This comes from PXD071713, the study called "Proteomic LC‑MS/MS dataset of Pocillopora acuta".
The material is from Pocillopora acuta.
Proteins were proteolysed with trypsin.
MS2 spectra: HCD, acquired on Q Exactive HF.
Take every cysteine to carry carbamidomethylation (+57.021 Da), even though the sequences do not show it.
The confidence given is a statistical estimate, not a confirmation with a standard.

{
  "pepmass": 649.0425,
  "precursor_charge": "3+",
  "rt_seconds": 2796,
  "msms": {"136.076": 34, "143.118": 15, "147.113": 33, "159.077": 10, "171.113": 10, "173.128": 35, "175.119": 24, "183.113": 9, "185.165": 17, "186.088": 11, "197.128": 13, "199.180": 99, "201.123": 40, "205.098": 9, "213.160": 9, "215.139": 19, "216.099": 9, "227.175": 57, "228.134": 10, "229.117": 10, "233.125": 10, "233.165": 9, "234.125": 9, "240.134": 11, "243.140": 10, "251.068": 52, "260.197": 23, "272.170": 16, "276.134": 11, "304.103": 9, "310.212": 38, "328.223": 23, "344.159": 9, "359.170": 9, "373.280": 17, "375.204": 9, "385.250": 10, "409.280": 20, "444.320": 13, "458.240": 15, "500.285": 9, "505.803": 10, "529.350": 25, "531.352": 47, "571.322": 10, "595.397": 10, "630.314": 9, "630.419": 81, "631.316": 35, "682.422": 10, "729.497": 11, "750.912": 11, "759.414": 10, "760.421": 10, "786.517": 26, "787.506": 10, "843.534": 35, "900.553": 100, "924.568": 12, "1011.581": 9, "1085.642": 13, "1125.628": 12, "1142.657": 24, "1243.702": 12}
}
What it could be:
  IITVFGATGGQGGGVVSALLK (prob. 0.99)
Chemical formula: C88H149N23O26; Monoisotopic mass: 1944.1044 Da; Share of listed intensity explained: 68%; Bonds covered: 15 of 20; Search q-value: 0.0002; Order not shown by the fragments: V4-A7, G10-Q11
Fragment annotation: y1 at 147.11; y2 at 260.20; y3 at 373.28; y4 at 444.32; y5 at 531.35; y6 at 630.42; y7 at 729.50; y8 at 786.52; y9 at 843.53; y10 at 900.55; y12 at 1085.64; y13 at 1142.66; y14 at 1243.70; b2 at 227.18; b3 at 328.22; y8-NH3 2+ at 385.25; y11-NH3 at 1011.58; y11-H2O 2+ at 505.80; y13-NH3 at 1125.63; y17-H2O 2+ at 750.91; b3-H2O at 310.21; b4-H2O at 409.28; a2 at 199.18; internal-TG at 159.08; internal-TV-CO at 173.13; internal-TV-H2O at 183.11; internal-GQ at 186.09; internal-IT-H2O at 197.13; internal-TV at 201.12; internal-FG at 205.10; internal-IT at 215.14; internal-TGG at 216.10; internal-FGA at 276.13; internal-TGGQ at 344.16; internal-VFGA at 375.20